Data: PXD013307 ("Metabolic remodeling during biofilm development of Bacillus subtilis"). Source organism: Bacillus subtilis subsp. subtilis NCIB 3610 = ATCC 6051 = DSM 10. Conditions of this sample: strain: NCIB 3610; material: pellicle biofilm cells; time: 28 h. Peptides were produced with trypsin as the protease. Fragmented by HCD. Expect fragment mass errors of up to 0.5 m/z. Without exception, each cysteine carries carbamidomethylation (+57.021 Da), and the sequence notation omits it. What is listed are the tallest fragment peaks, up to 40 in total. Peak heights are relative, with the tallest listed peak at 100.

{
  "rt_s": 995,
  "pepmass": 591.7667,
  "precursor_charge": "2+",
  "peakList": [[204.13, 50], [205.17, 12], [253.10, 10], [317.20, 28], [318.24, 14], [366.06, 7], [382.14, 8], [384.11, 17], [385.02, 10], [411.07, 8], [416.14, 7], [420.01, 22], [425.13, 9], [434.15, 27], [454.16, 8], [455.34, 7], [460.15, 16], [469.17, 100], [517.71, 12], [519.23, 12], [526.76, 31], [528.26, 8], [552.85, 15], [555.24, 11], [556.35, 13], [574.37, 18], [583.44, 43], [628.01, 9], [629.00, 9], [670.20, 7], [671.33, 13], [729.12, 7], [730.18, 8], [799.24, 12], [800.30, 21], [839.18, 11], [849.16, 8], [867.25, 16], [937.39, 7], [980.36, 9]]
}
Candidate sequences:
* MDHEDTHLGK | 99%
Elemental formula: C48H75N15O18S
Error: +4.5 ppm
Share of listed intensity explained: 37%
Bonds covered: 7 of 9
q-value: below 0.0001
From protein: Uncharacterized protein YqhY (yqhY, P54519)
Residues the ladder does not order: M1-D2, G9-K10
What each peak is: 469.17 [y8^2]; 204.13 [y2]; 317.20 [y3]; 384.11 [b3]; 799.24 [y7]; 555.24 [y5]; 454.16 [y4]; 729.12 [b6]; 366.06 [b3-18]; 670.20 [y6]